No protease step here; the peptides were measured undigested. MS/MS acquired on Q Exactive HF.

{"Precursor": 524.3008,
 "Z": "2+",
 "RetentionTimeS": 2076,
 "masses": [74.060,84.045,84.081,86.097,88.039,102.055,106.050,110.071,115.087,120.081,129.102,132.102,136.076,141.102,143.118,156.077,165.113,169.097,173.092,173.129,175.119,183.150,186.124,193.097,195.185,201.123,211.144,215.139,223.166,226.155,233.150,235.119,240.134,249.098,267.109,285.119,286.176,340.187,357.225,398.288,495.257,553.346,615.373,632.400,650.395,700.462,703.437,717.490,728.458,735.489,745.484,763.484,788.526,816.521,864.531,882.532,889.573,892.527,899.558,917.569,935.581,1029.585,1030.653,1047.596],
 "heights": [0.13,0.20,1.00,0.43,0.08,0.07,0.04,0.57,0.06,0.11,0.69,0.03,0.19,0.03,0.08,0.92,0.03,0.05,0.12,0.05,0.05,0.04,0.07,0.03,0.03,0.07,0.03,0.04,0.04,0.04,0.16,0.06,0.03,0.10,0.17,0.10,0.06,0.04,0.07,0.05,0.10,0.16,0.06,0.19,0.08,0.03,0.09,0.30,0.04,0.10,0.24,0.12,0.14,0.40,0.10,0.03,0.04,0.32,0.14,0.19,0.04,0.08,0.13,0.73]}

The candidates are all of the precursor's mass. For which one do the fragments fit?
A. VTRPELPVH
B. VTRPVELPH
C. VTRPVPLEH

The peptide is VTRPVPLEH (C). The counts of b and y ions that match are 4 for A, 6 for B and 9 for C.

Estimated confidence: very strong
Ions assigned: Imm-T = 74.060, Imm-E-H2O = 84.045, Imm-L/I = 86.097, Imm-E = 102.055, Imm-H = 110.071, y1+ = 156.077, a2+ = 173.129, b2+ = 201.123, y2-H2O+ = 267.109, y2+ = 285.119, internal-PLE = 340.187, b3+ = 357.225, y4+ = 495.257, b5+ = 553.346, b6+ = 650.395, a7+ = 735.489, b7+ = 763.484, a8+ = 864.531, b8+ = 892.527, precursor+ = 1047.596
Probably mixed in: KIRPHIATL, 2+, precursor 524.83. Ions: y1+ = 132.102, y2+ = 233.150, b3+ = 398.288, b5+ = 632.400, b6+ = 745.484, b7+ = 816.521, b8+ = 917.569